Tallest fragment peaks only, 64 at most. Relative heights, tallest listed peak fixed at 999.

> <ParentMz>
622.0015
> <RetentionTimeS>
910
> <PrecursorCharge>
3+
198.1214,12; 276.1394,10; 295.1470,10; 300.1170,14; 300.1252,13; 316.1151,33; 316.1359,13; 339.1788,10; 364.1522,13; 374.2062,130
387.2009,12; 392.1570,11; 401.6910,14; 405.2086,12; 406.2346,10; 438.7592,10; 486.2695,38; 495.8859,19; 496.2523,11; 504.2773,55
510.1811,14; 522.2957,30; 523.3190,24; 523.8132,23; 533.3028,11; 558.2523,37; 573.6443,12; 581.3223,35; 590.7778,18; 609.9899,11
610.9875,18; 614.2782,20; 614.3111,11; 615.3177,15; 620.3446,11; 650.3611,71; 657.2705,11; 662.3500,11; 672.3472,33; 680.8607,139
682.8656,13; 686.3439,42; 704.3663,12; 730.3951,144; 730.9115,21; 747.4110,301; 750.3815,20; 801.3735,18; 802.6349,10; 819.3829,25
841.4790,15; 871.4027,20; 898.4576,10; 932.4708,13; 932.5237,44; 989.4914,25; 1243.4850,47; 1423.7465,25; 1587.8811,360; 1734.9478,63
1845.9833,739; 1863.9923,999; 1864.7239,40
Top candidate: EFKVEADIGKPQIAYR
P(correct): 0.99
Could also be: n/a
Modified residues: none | Bond coverage: 11 of 15 | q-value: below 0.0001 | Protein: Elongation factor G (fusA, B2UMU2) | Location: 491-506 | Species: Akkermansia muciniphila | Measured neutral mass: 1862.983 Da | Residues whose order the peaks leave open: E5-A6, I13-R16
Peak labels:
522.2957 → y4
650.3611 → y5
747.4110 → y6
374.2062 → y6++
932.5237 → y8
523.3190 → y9++
680.8607 → y12++
730.3951 → y13++
1587.8811 → y14
1734.9478 → y15
405.2086 → b3
504.2773 → b4
704.3663 → b6
819.3829 → b7
932.4708 → b8
989.4914 → b9
672.3472 → y12-NH3++
387.2009 → b3-H2O
486.2695 → b4-H2O
615.3177 → b5-H2O
686.3439 → b6-H2O
801.3735 → b7-H2O
401.6910 → b7-NH3++
1863.9923 → parent
316.1151 → internal EAD

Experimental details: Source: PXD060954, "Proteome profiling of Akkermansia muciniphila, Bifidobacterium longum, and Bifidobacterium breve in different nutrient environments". The sample was taken from Akkermansia muciniphila ATCC BAA-835. For digestion, trypsin was used. Measurements were performed with timsTOF Pro as the instrument.